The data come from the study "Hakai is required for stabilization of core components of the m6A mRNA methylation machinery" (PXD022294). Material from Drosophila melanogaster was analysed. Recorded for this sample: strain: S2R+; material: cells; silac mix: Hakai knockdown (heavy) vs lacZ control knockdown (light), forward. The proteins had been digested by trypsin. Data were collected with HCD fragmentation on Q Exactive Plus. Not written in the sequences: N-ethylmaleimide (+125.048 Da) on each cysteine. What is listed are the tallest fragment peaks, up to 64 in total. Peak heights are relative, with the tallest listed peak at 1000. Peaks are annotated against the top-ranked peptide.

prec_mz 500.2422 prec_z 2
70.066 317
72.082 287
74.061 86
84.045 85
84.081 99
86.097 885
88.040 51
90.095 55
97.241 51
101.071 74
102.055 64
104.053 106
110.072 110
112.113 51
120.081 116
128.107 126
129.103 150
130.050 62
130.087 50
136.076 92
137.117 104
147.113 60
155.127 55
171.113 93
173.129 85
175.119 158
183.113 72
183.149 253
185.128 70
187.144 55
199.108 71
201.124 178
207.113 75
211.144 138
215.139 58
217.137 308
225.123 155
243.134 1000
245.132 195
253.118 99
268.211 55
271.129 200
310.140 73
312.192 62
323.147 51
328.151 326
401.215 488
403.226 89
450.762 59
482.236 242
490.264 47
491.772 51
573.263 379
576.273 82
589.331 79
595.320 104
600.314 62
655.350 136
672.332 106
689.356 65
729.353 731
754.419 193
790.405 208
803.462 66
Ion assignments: 70.066 imm P, 72.082 imm V, 84.045 imm E-H2O, 86.097 imm L/I, 88.040 imm D, 102.055 imm E, 130.050 a1, 171.113 IG internal, 175.119 y1, 243.134 a2, 253.118 b2-H2O, 271.129 b2, 310.140 b3-H2O, 328.151 b3, 401.215 y3, 573.263 y5, 672.332 y6, 729.353 y7
Candidate: [+42.0106]-DIGVGDPER, 65%
Precursor neutral mass: 998.470 Da